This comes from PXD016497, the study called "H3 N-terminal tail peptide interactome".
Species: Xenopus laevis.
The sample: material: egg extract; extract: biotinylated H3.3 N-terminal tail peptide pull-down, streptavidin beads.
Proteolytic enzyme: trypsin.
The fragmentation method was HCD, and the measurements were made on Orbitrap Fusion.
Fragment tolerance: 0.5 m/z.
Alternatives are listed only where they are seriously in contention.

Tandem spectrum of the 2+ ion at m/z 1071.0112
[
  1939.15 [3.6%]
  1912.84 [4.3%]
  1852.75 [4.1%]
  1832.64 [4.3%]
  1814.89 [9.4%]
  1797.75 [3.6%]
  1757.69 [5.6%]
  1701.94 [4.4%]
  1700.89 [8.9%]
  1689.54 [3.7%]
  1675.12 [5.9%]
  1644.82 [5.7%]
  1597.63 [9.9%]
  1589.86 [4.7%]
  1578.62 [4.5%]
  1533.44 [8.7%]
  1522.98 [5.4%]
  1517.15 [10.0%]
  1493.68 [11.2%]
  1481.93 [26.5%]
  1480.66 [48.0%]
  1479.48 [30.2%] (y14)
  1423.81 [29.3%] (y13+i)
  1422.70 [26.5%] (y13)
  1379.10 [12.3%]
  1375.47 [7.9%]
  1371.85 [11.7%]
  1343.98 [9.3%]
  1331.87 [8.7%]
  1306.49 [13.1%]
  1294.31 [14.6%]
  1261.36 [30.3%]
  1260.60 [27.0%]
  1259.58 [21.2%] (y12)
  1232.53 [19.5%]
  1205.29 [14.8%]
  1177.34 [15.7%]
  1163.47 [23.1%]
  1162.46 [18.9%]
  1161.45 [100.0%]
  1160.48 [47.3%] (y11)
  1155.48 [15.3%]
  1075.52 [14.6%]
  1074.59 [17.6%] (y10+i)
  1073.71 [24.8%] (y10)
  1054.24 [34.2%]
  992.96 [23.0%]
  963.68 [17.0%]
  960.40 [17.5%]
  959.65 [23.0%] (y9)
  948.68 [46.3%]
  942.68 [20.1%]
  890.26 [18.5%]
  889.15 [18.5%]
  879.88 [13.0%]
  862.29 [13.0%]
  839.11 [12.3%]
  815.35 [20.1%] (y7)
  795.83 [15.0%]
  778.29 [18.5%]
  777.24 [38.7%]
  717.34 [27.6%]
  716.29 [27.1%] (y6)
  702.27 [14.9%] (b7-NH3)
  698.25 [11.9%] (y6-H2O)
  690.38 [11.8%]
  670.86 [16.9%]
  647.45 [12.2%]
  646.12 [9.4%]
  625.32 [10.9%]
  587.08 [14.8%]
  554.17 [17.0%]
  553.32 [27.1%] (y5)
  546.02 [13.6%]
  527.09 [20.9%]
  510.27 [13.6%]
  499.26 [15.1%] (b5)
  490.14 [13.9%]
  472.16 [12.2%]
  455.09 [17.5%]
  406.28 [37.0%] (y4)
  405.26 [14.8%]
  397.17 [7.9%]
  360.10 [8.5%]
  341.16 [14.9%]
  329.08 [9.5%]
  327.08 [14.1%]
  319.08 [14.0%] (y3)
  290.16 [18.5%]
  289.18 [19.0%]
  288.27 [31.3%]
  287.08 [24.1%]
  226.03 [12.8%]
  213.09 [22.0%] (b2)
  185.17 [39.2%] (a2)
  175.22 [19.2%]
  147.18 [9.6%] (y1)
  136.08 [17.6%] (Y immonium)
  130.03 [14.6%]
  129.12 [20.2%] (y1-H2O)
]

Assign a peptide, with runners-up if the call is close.
IVDNGYGYVSNGSVYFSTAK (confidence 98%)

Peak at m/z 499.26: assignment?
That peak, m/z 499.26, is b5: the first 5 residues (IVDNG), charge 1+.

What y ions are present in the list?
y1, y3, y4, y5, y6, y7, y9, y10, y11, y12, y13 and y14.

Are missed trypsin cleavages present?
None present.

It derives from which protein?
Cysteine--tRNA ligase, cytoplasmic (cars1, Q7ZWR2), residues 254 to 273 (shared; other genes: 1).